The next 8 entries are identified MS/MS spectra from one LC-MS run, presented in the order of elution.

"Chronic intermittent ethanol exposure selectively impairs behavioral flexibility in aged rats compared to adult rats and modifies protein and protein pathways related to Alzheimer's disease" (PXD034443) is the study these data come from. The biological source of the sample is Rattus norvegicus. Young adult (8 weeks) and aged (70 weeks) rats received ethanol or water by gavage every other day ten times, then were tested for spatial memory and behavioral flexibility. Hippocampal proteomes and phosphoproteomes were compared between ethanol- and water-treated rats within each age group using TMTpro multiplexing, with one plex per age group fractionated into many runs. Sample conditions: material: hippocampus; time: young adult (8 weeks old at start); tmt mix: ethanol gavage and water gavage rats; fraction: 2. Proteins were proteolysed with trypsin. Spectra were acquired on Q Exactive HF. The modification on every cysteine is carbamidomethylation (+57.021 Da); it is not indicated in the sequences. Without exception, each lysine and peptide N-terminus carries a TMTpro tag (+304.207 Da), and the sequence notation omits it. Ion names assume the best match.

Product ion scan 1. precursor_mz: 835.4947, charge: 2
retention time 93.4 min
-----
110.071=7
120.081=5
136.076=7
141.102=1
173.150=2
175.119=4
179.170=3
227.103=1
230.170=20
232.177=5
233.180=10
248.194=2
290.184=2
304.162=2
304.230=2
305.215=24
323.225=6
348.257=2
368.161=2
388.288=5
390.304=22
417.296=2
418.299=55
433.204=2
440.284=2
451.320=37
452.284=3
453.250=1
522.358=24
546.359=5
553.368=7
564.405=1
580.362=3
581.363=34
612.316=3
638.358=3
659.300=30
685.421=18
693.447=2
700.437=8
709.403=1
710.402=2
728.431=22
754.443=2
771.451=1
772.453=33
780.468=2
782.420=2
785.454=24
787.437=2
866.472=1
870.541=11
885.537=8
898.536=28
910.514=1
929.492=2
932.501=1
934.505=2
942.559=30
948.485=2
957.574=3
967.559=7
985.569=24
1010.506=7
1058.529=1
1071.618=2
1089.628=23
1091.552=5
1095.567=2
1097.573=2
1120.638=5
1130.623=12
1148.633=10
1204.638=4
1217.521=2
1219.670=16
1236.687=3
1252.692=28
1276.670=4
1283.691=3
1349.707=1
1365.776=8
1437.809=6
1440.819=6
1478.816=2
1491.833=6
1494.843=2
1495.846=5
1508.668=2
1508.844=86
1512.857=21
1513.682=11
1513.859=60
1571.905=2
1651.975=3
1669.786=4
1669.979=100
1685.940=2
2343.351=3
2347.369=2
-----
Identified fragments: 451.320 is y1 +K; 522.358 is y2 +A; 685.421 is y3 +Y; 772.453 is y4 +S; 885.537 is y5 +L; 942.559 is y6 +G; 1089.628 is y7 +F; 1252.692 is y8 +Y; 418.299 is b1 +L; 581.363 is b2 +Y; 728.431 is b3 +F; 785.454 is b4 +G; 898.536 is b5 +L; 985.569 is b6 +S; 1148.633 is b7 +Y; 1219.670 is b8 +A; 754.443 is y4-H2O; 1071.618 is y7-H2O; 967.559 is b6-H2O; 1130.623 is b7-H2O; 390.304 is a1; 553.368 is a2; 700.437 is a3; 870.541 is a5; 957.574 is a6; 1120.638 is a7; 1669.979 is precursor; 368.161 is YFG internal; 120.081 is imm. F; 136.076 is imm. Y; 305.215 is cleaved tag
Sequence: LYFGLSYAK
Probability: 99%
Other contenders: n/a
Protein match: 3-phosphoinositide-dependent protein kinase 1 (Pdpk1, O55173) | Neutral mass: 1668.975 Da
Likely also present: FWAWDPEEER/2 at m/z 834.90, with 175.119 is y1; 304.162 is y2; 433.204 is y3; 659.300 is y5; 709.403 is b3; 1010.506 is b5; 1217.521 is y9

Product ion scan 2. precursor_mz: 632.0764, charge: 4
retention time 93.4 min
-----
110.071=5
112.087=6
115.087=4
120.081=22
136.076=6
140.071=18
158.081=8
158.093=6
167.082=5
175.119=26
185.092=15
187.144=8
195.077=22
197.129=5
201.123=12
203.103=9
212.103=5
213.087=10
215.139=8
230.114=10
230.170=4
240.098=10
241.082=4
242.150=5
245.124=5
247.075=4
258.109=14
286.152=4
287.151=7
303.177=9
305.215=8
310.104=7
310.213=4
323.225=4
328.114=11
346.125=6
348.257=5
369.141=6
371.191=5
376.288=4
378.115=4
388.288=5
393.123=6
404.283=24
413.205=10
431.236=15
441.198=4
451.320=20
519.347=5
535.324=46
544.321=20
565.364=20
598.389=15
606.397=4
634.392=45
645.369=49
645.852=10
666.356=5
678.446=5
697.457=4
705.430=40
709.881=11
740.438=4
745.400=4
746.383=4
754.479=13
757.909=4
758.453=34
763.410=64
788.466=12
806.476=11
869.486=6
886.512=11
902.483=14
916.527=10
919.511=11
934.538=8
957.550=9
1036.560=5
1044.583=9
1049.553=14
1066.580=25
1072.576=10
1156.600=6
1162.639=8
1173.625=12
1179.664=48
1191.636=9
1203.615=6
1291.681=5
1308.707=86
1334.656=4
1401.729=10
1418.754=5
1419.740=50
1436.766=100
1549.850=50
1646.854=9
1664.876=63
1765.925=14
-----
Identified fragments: 175.119 is y1 +R; 303.177 is y2 +Q; 431.236 is y3 +Q; 544.321 is y4 +L; 645.369 is y5 +T; 758.453 is y6 +L; 886.512 is y7 +Q; 957.550 is y8 +A; 1072.576 is y9 +D; 1203.615 is y10 +M; 1334.656 is y11 +M; 404.283 is b1 +V; 535.324 is b2 +M; 634.392 is b3 +V; 705.430 is b4 +A; 806.476 is b5 +T; 934.538 is b6 +Q; 1191.636 is b8 +QE; 158.093 is y1-NH3; 286.152 is y2-NH3; 740.438 is y6-H2O; 869.486 is y7-NH3; 788.466 is b5-H2O; 916.527 is b6-H2O; 1044.583 is b7-H2O; 1173.625 is b8-H2O; 376.288 is a1; 606.397 is a3; 378.115 is MMD internal; 112.087 is imm. R-NH3; 305.215 is cleaved tag
Sequence: VMVATQQEMMDAQLTLQQR
Probability: 99%
Other contenders: n/a
Protein match: NADH dehydrogenase [ubiquinone] 1 beta subcomplex subunit 7 (Ndufb7, D3ZLT1) | Neutral mass: 2524.276 Da

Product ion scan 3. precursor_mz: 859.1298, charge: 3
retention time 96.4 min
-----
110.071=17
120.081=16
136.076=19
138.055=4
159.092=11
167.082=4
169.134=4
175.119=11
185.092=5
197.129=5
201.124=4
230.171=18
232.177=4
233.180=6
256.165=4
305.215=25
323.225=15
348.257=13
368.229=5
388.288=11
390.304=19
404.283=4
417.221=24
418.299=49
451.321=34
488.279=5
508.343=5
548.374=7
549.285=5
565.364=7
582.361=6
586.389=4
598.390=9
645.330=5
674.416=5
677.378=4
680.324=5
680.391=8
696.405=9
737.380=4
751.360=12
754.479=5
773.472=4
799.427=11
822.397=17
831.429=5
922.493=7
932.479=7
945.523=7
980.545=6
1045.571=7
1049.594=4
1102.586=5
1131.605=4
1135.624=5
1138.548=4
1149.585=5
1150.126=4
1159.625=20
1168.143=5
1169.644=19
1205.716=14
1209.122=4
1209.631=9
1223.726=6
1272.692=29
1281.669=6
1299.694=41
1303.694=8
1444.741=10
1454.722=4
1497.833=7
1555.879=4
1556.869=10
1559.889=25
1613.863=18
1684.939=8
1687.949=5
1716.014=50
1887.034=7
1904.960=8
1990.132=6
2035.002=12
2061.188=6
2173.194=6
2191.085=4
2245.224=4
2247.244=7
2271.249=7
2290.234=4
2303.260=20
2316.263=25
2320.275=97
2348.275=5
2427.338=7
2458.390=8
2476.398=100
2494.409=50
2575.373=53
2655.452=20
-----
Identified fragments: 175.119 is y1 +R; 417.221 is y3 +NQ; 645.330 is y5 +LD; 831.429 is y7 +SV; 932.479 is y8 +T; 1045.571 is y9 +L; 1102.586 is y10 +G; 1272.692 is y12 +IG; 1444.741 is y14 +GD; 1990.132 is y16 +LK; 1303.694 is b7; 488.279 is b3-H3PO4; 1205.716 is b7-H3PO4; 773.472 is b11-H3PO4 2+; 2061.188 is b16-H3PO4; 2303.260 is b18-H3PO4; 2575.373 is precursor; 305.215 is cleaved tag
Sequence: GGS(+79.97)LKGDIGGLTSVLDNQR
Probability: 90%
Other contenders: n/a
Protein match: Voltage-dependent R-type calcium channel subunit alpha-1E (Cacna1e, Q07652) | Neutral mass: 2574.368 Da

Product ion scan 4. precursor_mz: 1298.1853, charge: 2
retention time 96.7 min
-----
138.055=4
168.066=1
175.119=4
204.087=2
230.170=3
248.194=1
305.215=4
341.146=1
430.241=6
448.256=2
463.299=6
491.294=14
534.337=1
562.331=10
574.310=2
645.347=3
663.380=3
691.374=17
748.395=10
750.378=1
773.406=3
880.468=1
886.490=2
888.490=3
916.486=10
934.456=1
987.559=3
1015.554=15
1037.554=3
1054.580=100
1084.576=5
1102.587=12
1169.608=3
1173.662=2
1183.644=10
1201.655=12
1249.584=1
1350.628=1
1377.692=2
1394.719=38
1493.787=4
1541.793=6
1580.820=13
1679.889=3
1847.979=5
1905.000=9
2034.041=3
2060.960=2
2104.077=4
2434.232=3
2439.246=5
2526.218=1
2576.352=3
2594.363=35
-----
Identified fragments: 175.119 is y1 +R; 574.310 is y5; 645.347 is y6 +A; 773.406 is y7 +Q; 886.490 is y8 +L; 1054.580 is y10 +PA; 1169.608 is y11 +D; 1394.719 is y13 +PQ; 1493.787 is y14 +V; 1580.820 is y15 +S; 1679.889 is y16 +V; 1847.979 is y18 +PA; 1905.000 is y19 +G; 2034.041 is y20 +E; 491.294 is b1 +W; 562.331 is b2 +A; 691.374 is b3 +E; 748.395 is b4 +G; 916.486 is b6 +PA; 1015.554 is b7 +V; 1102.587 is b8 +S; 1201.655 is b9 +V; 1541.793 is b12 +PQD; 1037.554 is y10-NH3; 1377.692 is y13-NH3; 1084.576 is b8-H2O; 1183.644 is b9-H2O; 463.299 is a1; 534.337 is a2; 663.380 is a3; 888.490 is a6; 987.559 is a7; 1173.662 is a9; 341.146 is PQD internal; 305.215 is cleaved tag
Sequence: WAEGPAVSVPQDPALQAGGWVR
Probability: 99%
Other contenders: n/a
Protein match: DENN domain-containing protein 11 (Dennd11, Q0PGW2) | Neutral mass: 2594.356 Da

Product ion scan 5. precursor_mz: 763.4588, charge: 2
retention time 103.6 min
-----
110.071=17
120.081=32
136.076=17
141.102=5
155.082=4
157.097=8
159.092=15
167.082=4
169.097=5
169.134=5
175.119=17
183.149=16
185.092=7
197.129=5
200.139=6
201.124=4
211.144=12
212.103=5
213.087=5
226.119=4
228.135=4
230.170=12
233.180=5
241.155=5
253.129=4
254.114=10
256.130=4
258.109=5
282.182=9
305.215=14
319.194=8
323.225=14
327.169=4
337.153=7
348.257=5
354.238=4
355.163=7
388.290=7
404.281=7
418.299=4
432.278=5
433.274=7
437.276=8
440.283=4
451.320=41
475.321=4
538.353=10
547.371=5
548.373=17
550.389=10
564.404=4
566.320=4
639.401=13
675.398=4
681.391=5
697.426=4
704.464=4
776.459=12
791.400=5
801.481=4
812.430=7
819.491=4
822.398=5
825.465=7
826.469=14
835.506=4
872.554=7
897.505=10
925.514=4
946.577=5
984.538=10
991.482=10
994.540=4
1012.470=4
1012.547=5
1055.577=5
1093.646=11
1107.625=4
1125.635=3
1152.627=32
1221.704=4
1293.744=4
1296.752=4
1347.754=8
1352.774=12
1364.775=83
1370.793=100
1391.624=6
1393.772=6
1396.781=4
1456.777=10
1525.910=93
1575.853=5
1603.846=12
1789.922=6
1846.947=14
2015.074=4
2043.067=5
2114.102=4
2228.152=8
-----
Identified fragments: 175.119 is y1 +R; 946.577 is y8; 1093.646 is y9 +F; 433.274 is b1 +Q; 681.391 is b3 +FT; 812.430 is b4 +M; 925.514 is b5 +I; 1012.547 is b6 +S; 1125.635 is b7 +L; 994.540 is b6-H2O; 1107.625 is b7-H2O; 1525.910 is precursor; 120.081 is imm. F; 305.215 is cleaved tag
Sequence: QFTMISLIIR
Probability: 90%
Other contenders: n/a
Protein match: RCG46046 (Astn1, A6ID38) | Neutral mass: 1524.903 Da

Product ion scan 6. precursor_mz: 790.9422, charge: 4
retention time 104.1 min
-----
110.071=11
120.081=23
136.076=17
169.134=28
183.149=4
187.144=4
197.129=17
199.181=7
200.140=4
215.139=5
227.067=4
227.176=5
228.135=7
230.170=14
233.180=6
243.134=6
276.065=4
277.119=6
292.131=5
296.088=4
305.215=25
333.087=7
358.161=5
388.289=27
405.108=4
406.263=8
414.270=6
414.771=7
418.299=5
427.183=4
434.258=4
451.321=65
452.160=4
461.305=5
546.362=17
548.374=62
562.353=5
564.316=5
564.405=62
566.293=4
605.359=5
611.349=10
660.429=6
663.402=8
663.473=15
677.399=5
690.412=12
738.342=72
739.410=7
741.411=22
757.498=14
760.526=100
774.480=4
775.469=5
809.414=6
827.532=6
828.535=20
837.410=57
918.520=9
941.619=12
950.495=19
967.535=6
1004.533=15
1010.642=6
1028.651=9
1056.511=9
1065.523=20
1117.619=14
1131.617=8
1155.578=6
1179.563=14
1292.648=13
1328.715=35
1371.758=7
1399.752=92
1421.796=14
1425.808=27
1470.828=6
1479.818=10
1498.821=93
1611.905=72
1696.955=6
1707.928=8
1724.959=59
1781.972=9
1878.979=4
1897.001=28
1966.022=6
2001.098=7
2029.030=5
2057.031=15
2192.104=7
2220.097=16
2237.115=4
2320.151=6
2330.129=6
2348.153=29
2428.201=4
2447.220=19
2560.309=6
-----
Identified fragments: 451.321 is y1 +K; 548.374 is y2 +P; 663.402 is y3 +D; 1004.533 is b6; 1117.619 is b7 +L; 1328.715 is b9 +PN; 1399.752 is b10 +A; 1498.821 is b11 +V; 1611.905 is b12 +L; 2001.098 is b15 +LFE; 1371.758 is a10; 1470.828 is a11; 120.081 is imm. F; 305.215 is cleaved tag
Sequence: RLEEGDLPNAVLLFEAAVQQDPK
Probability: 99%
Other contenders: n/a
Protein match: Peroxisomal targeting signal 1 receptor (Pex5, Q2M2R8) | Neutral mass: 3159.740 Da

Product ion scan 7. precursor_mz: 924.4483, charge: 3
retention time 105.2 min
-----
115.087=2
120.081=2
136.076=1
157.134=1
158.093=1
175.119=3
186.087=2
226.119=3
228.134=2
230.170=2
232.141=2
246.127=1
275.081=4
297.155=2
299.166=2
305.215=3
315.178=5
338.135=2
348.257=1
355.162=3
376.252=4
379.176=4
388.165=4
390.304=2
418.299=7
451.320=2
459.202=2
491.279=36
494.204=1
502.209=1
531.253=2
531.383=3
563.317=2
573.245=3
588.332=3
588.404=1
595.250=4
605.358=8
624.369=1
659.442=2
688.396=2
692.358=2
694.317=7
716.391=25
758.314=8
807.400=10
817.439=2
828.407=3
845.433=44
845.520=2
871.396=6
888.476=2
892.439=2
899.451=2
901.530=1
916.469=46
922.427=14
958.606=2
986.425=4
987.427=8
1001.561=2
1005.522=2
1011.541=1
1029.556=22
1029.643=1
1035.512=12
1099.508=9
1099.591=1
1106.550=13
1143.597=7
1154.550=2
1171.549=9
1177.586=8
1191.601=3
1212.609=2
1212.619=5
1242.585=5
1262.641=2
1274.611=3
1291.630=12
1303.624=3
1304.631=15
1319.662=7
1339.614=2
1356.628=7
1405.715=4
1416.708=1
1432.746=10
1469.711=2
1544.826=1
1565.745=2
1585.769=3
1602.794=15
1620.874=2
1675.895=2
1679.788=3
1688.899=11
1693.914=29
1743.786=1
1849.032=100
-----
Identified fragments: 175.119 is y1 +R; 232.141 is y2 +G; 379.176 is y3 +M(+15.99); 494.204 is y4 +D; 595.250 is y5 +T; 758.314 is y6 +Y; 871.396 is y7 +I; 986.425 is y8 +D; 1099.508 is y9 +I; 376.252 is b1 +A; 491.279 is b2 +D; 588.332 is b3 +P; 716.391 is b4 +Q; 845.433 is b5 +E; 916.469 is b6 +A; 1029.556 is b7 +I; 1143.597 is b8 +N; 1303.624 is b9 +C; 1416.708 is b10 +L; 158.093 is y1-NH3; 315.178 is y3-CH4SO; 531.253 is y5-CH4SO; 694.317 is y6-CH4SO; 807.400 is y7-CH4SO; 922.427 is y8-CH4SO; 1035.512 is y9-CH4SO; 1106.550 is y10-CH4SO; 1177.586 is y11-CH4SO; 1291.630 is y12-CH4SO; 828.407 is b5-NH3; 899.451 is b6-NH3; 1011.541 is b7-H2O; 348.257 is a1; 688.396 is a4; 817.439 is a5; 888.476 is a6; 1001.561 is a7; 355.162 is PQE internal; 388.165 is INC internal; 459.202 is AINC internal; 502.209 is NCLN internal; 136.076 is imm. Y; 305.215 is cleaved tag
Sequence: ADPQEAINCLNAAIDIYTDM(+15.99)GR
Probability: 99%
Other contenders: n/a
Protein match: Beta-soluble NSF attachment protein (Napb, P85969) | Neutral mass: 2770.323 Da

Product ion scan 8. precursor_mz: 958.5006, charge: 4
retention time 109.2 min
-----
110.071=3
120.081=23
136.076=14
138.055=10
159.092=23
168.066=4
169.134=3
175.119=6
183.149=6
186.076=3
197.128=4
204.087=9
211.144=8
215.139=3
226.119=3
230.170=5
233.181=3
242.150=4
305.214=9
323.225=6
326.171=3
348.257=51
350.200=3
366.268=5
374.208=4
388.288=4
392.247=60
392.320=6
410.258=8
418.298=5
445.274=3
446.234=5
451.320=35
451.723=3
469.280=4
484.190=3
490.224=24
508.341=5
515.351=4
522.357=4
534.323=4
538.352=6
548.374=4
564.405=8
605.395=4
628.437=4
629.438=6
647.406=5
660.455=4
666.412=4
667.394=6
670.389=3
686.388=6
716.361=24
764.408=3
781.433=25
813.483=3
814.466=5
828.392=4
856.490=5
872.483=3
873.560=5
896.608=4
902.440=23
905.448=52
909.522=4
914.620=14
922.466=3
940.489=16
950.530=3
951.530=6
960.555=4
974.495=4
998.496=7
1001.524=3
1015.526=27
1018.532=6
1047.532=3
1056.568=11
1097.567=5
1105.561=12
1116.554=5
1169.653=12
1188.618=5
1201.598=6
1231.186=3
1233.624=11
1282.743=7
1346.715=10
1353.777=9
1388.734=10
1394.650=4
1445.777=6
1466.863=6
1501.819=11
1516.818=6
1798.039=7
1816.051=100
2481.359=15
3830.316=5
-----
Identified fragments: 175.119 is y1 +R; 905.448 is y8; 1018.532 is y9 +I; 1105.561 is y10 +S; 1233.624 is y11 +Q; 1346.715 is y12 +I; 1445.777 is y13 +V; 1516.818 is y14 +A; 716.361 is b3 +YTM(+15.99); 902.440 is b4 +W; 1015.526 is b5 +I; 1388.734 is b8 +PLY; 951.530 is b5-CH4SO; 242.150 is AVA internal; 374.208 is PLY internal; 120.081 is imm. F; 136.076 is imm. Y; 159.092 is imm. W; 305.214 is cleaved tag
Sequence: YTM(+15.99)WIPLYPLGCLSEAVAVIQSIPVFNESGR
Probability: 90%
Other contenders: n/a
Protein match: Very-long-chain (3R)-3-hydroxyacyl-CoA dehydratase (Hacd3, A6J5D7) | Neutral mass: 3829.973 Da